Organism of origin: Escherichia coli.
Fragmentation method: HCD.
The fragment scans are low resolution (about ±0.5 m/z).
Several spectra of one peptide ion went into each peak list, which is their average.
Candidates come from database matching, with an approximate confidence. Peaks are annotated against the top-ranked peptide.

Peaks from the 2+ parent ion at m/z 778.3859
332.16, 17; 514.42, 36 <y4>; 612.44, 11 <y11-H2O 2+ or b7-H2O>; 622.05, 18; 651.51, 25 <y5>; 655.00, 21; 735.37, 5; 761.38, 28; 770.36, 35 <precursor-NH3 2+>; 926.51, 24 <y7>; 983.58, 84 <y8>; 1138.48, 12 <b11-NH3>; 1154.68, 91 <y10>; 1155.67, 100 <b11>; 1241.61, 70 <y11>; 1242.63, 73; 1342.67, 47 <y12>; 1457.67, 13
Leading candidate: VNTSGNGDC(+57.02)HIILR - very strong
PTMs: carbamidomethylation on C9
Formula: C63H106N22O22S
Theoretical neutral mass: 1554.7573 Da
Matched intensity: 75%
Source protein: Phospho-2-dehydro-3-deoxyheptonate aldolase, Phe-sensitive (aroG, P0AB91)
Residues: 221-234